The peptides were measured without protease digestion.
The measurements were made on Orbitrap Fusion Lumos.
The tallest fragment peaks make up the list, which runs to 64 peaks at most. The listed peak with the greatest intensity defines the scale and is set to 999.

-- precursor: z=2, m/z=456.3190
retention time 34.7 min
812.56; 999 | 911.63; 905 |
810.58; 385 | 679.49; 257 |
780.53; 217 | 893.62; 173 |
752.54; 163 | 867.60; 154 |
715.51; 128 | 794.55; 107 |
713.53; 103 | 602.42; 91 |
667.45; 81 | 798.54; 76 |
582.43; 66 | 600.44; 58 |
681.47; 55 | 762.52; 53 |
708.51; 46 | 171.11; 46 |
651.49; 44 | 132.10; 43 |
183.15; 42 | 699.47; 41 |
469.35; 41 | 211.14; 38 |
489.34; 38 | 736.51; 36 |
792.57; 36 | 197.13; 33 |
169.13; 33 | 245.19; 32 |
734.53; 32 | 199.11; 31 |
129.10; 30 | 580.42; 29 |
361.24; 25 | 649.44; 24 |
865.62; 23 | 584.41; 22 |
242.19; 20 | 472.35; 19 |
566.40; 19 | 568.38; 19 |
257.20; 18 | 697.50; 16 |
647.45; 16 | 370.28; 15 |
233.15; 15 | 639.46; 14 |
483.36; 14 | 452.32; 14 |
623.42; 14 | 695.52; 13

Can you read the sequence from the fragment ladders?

Given a precursor m/z of 456.3190 and a charge of 2+, the neutral mass equals 910.623 Da.

Take water plus a proton (19.018) as the start and read the y series from the C-terminus:
y1 132.10: +113.08 = L/I
y2 233.15: +101.05 = T
y3 361.24: +128.09 = K
y4 489.34: +128.10 = K
y5 602.42: +113.08 = L/I
y6 715.51: +113.09 = L/I
y7 812.56: +97.05 = P
Whole peptide (MH+) minus the last y ion: 99.07 = V

Take a proton (1.007) as the start and read the b series from the N-terminus:
b2 197.13: +196.12 = a gap, perhaps P + V
b 679.49: +482.36 = a gap, not read here
b 780.53: +101.04 = T
Subtract the last b ion from the whole peptide (MH+, less water): 113.09 = L/I

Peptide: VPLLKKTL | calculated mass: 910.622 Da. Telling L from I takes more than these masses.

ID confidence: 99%
Ions assigned: y7 at 812.56, precursor at 911.63, b6 at 679.49, b7 at 780.53, a7 at 752.54, y6 at 715.51, y7-18 at 794.55, y5 at 602.42, internal-PLLKKT at 681.47, b7-18 at 762.52, a6 at 651.49, y1 at 132.10, internal-PL-28 at 183.15, internal-PL at 211.14, y4 at 489.34, b2 at 197.13, a2 at 169.13, internal-PLLKK at 580.42, y3 at 361.24, y5-18 at 584.41, internal-LK at 242.19, internal-KK at 257.20, y6-18 at 697.50, internal-LKK at 370.28, y2 at 233.15, internal-LLKK at 483.36, internal-PLLK at 452.32
Probably co-isolated: TPLKKVIL (2+, m/z 456.32): b2 at 199.11, y2 at 245.19, y4 at 472.35, b5 at 568.38, y5 at 600.44, b6 at 667.45, y6 at 713.53, y7 at 810.58